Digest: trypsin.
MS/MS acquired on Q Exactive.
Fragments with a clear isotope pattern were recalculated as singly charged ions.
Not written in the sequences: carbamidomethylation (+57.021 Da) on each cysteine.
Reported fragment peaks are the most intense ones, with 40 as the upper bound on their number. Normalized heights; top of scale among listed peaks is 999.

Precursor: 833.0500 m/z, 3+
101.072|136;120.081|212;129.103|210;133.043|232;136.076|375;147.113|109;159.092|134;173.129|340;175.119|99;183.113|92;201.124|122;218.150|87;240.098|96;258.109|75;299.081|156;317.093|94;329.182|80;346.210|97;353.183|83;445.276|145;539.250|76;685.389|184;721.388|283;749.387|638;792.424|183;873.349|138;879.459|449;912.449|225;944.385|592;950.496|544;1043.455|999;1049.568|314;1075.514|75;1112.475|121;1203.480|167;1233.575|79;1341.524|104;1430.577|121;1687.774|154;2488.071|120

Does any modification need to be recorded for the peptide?
Yes. Mods: oxidation on M3.

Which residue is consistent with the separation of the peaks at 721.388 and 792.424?
Peak-to-peak difference 71.036; matches alanine (A), residue mass 71.037.

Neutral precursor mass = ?
2496.128 Da, from (m/z − 1.00728) × 3.

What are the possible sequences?
IPM[Oxidation]CPEEAVCSSAVASAFEVQAK
Estimated confidence: near certain, 99%

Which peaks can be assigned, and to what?
b9 at 1043.455, b8 at 944.385, y9 at 950.496, y8 at 879.459, y10 at 1049.568, y6 at 721.388, immonium C(cam) at 133.043, immonium F at 120.081, y1-H2O at 129.103, y7 at 792.424, b10 at 1203.480, y4 at 445.276, b7 at 873.349, immonium Q at 101.072, y2-NH3 at 201.124, b13-H2O at 1430.577, y1 at 147.113, y3 at 346.210, y2 at 218.150, y3-NH3 at 329.182

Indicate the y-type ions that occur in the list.
y1, y2, y3, y4, y6, y7, y8, y9 and y10.

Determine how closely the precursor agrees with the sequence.
Calculated m/z 833.0518 implies an error of -2.1 ppm.

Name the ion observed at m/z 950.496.
Peak m/z 950.496 -> y9: the last 9 residues (ASAFEVQAK), charge 1+.